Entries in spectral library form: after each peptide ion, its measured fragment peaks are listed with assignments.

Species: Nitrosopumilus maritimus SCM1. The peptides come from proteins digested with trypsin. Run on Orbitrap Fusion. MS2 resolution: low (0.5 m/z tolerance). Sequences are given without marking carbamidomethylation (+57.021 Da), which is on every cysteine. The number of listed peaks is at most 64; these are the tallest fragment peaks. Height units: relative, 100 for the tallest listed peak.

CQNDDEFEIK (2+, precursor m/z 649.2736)
120.04; 15 (immonium F) / 129.11; 57 (y1-H2O) /
130.13; 31 / 133.06; 90 (a1) /
143.13; 19 / 147.14; 65 (y1) /
171.09; 17 / 178.08; 80 /
181.06; 33 / 188.12; 16 /
198.08; 25 / 201.13; 30 /
212.17; 16 / 216.12; 26 /
217.15; 17 / 239.10; 41 /
243.14; 18 / 244.07; 17 /
258.18; 22 / 260.18; 60 (y2) /
261.19; 14 / 272.11; 33 (b2-NH3) /
277.16; 15 / 289.13; 45 (b2) /
340.17; 17 / 372.26; 19 (y3-NH3) /
389.28; 30 (y3) / 403.16; 18 (b3) /
536.38; 28 (y4) / 542.28; 22 /
542.85; 34 / 547.32; 20 /
560.73; 18 / 565.97; 29 /
566.45; 23 / 586.28; 20 /
599.31; 16 / 608.31; 18 /
631.65; 21 / 632.28; 20 /
636.27; 19 / 640.32; 29 (p-H2O²⁺) /
640.79; 39 / 641.28; 30 /
665.37; 21 (y5) / 742.41; 17 /
750.35; 15 / 777.96; 16 /
778.41; 15 / 780.43; 57 (y6) /
815.94; 25 / 839.45; 20 /
866.49; 25 / 895.47; 40 (y7) /
896.46; 47 / 992.43; 17 (y8-NH3) /
1009.56; 100 (y8) / 1010.53; 69 (y8+i) /
1058.70; 24 / 1120.57; 20 (y9-NH3) /
1121.57; 18 (y9-NH3+i) / 1130.68; 33 /
1214.64; 22 / 1215.63; 14
Confidence: 0.99

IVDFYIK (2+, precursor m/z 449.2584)
99.24; 23 / 102.12; 10 /
104.09; 8 / 110.12; 21 /
120.14; 24 (immonium F) / 129.15; 29 (y1-H2O) /
130.13; 18 / 136.12; 44 (immonium Y) /
143.18; 34 / 147.14; 33 (y1) /
153.15; 10 / 175.15; 11 /
181.11; 13 / 185.21; 100 (a2) /
186.16; 10 / 197.22; 8 /
199.14; 15 / 201.18; 15 /
213.19; 20 (b2) / 215.17; 12 /
226.19; 8 / 227.20; 13 /
229.15; 7 / 235.17; 15 /
242.24; 8 (y2-H2O) / 244.19; 27 /
249.23; 8 / 260.29; 34 (y2) /
263.13; 30 / 311.17; 8 (b3-NH3) /
321.28; 13 / 356.21; 12 /
357.27; 8 / 362.21; 20 /
363.22; 8 / 373.28; 8 /
380.28; 9 / 381.21; 11 /
398.29; 9 / 412.28; 12 /
416.28; 10 / 423.27; 17 (y3) /
424.32; 8 / 426.22; 40 /
427.20; 10 / 430.31; 9 /
468.28; 7 / 497.30; 9 /
503.23; 10 / 504.27; 11 /
525.29; 11 / 539.30; 9 /
570.35; 25 (y4) / 571.33; 12 (y4+i) /
585.38; 8 / 603.41; 7 /
616.37; 8 / 618.40; 8 /
685.40; 67 (y5) / 686.42; 42 /
784.51; 54 (y6) / 785.47; 28 (y6+i) /
834.58; 7 / 848.47; 16
Confidence: 0.99

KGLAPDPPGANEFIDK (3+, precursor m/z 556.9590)
130.20; 10 / 136.14; 19 /
147.12; 21 (y1) / 159.07; 21 /
173.19; 15 / 175.12; 9 /
185.16; 18 / 187.14; 14 /
201.17; 17 / 213.20; 13 /
215.16; 13 / 221.17; 9 /
235.17; 8 / 240.17; 12 /
249.16; 9 / 262.11; 13 (y2) /
272.12; 9 / 370.28; 26 (b4) /
372.27; 11 / 375.28; 8 (y3) /
489.35; 12 / 495.79; 20 (y9²⁺) /
496.28; 16 / 498.30; 8 /
510.32; 10 / 522.34; 9 (y4) /
527.26; 9 / 528.35; 12 /
530.35; 10 / 536.36; 10 /
544.37; 37 (y10²⁺) / 544.78; 24 /
545.25; 8 / 547.31; 8 /
547.78; 11 / 551.33; 9 (p-H2O³⁺) /
582.39; 100 (b6) / 583.38; 30 (b6+i) /
598.41; 12 / 608.37; 12 /
679.42; 19 (b7) / 684.47; 14 /
685.51; 12 / 686.46; 9 /
721.47; 16 / 727.42; 15 /
742.46; 29 (y14²⁺) / 743.52; 30 /
744.46; 8 / 765.42; 12 (y6) /
841.55; 14 / 842.49; 26 /
855.38; 9 / 864.47; 14 /
872.50; 14 / 877.51; 13 /
885.56; 11 / 893.50; 23 (y8) /
894.48; 16 (y8+i) / 913.50; 40 /
990.55; 49 (y9) / 991.53; 23 (y9+i) /
1000.54; 67 (b11-H2O) / 1001.55; 12 (b11-H2O+i)
Confidence: 0.99